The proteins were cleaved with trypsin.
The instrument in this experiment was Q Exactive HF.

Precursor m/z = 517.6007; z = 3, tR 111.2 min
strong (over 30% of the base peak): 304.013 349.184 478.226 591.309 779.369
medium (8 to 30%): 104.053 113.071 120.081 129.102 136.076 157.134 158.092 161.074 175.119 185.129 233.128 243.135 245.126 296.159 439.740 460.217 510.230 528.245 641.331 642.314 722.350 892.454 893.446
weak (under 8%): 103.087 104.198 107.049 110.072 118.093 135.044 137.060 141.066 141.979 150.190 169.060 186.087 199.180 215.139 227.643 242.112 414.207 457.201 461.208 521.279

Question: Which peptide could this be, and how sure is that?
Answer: ANTTSALLGMIESSR [firm, 99%]

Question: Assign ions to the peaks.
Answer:
m/z 175.119: y1 +R
m/z 349.184: y3 +SS
m/z 478.226: y4 +E
m/z 591.309: y5 +I
m/z 296.159: y5(2+)
m/z 722.350: y6 +M
m/z 779.369: y7 +G
m/z 892.454: y8 +L
m/z 186.087: b2 +AN
m/z 245.126: y2-NH3
m/z 460.217: y4-H2O
m/z 169.060: b2-NH3
m/z 457.201: b5-H2O
m/z 528.245: b6-H2O
m/z 641.331: b7-H2O
m/z 642.314: b7-NH3
m/z 158.092: a2
m/z 157.134: int. AL-CO
m/z 185.129: int. AL
m/z 215.139: int. IE-CO
m/z 243.135: int. IE
m/z 461.208: int. MIES
m/z 104.053: imm(M)